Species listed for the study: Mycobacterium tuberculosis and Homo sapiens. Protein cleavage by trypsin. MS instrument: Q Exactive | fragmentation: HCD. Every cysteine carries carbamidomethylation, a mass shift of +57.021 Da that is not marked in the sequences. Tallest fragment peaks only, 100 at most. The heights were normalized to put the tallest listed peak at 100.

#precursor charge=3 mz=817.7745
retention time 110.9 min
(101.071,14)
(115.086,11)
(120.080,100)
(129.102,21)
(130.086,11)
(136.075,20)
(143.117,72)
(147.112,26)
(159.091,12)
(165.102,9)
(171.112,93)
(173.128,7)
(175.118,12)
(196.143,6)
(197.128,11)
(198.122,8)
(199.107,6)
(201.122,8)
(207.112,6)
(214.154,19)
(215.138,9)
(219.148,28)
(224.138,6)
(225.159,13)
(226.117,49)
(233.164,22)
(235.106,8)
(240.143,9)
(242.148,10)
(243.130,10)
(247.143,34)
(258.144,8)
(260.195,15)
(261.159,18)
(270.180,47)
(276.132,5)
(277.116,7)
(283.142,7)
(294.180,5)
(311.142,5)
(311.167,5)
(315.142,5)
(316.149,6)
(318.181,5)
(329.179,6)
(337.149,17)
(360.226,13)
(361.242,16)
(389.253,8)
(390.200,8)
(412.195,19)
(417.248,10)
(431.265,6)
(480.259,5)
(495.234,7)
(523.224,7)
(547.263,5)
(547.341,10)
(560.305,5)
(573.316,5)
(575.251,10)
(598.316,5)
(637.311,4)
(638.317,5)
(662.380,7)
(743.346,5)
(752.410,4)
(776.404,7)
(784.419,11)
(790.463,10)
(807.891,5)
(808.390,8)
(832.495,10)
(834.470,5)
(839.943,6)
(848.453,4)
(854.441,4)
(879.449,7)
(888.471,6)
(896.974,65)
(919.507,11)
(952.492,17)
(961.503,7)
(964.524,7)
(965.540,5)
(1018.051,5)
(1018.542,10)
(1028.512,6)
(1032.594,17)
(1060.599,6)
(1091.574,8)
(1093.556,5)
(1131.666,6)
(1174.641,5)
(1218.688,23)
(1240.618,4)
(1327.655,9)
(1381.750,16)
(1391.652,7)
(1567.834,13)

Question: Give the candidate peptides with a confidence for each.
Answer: AVVFLEPQWYSVLEKDSVTLK (firm, 99%)

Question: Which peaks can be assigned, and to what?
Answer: y1 147.112, y2 260.195, y3 361.242, y5 547.341, y7 790.463, y8 919.507, y9 1032.594, y10 1131.666, y11 1218.688, y12 1381.750, y13 1567.834, y13²⁺ 784.419, y14²⁺ 848.453, y15²⁺ 896.974, y16²⁺ 961.503, y18²⁺ 1091.574, b2 171.112, b3 270.180, b4 417.248, y1-H2O 129.102, y1-NH3 130.086, y14-NH3²⁺ 839.943, y15-NH3²⁺ 888.471, y16-H2O²⁺ 952.492, a2 143.117, a4 389.253, int VT-CO 173.128, int TL-H2O 197.128, int PQ-CO 198.122, int VT 201.122, int TL 215.138, int VF-CO 219.148, int PQ 226.117, int FL-CO 233.164, int VF 247.143, int EK 258.144, int FL 261.159, int QW 315.142, int VFL 360.226, int FLE 390.200, int PQW 412.195, immonium Q 101.071, immonium F 120.080, immonium Y 136.075, immonium W 159.091